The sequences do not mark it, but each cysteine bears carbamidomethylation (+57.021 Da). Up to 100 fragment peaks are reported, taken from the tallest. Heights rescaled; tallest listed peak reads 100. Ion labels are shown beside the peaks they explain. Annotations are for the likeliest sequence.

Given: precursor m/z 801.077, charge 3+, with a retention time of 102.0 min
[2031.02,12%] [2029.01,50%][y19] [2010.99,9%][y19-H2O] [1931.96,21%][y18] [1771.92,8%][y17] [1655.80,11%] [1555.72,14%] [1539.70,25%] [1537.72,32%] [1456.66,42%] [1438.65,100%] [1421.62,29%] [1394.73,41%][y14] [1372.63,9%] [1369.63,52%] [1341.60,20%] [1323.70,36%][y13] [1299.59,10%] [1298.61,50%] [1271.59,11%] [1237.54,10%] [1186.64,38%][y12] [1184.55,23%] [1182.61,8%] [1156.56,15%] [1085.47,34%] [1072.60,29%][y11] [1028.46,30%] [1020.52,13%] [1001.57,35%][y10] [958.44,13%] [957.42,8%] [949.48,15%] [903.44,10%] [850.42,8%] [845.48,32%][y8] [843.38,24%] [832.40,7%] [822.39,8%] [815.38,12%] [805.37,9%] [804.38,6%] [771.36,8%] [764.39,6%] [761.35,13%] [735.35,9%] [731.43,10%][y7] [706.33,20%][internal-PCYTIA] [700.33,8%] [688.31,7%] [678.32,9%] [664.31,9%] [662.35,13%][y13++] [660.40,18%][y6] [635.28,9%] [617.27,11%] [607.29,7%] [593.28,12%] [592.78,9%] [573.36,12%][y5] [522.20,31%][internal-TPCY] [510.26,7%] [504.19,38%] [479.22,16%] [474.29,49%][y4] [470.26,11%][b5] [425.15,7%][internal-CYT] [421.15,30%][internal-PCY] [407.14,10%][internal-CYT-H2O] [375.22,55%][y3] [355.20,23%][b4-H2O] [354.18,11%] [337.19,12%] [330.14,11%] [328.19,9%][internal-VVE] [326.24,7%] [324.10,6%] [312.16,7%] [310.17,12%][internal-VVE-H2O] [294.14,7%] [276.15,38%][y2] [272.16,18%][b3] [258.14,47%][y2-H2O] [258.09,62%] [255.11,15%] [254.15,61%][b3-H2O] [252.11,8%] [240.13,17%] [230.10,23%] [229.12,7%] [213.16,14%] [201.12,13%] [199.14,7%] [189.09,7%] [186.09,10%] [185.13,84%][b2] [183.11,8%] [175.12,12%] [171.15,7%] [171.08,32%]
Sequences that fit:
1. ALSTPCYTIAHNAGVNASVVVEK - 0.99
Chemical formula: C104H169N29O34S
Matched intensity: 43%
Cleavages seen: 17 of 22
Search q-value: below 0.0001
Neutral mass: 2400.209 Da
Order not fixed by the main ion series: A1-L2, Y7-I9, G14-V15, E22-K23

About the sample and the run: The sample under study is from Schistosoma mansoni. Experimental condition: material: male head; time: adult, 45 days after mouse infection; sex: male. Digest: trypsin.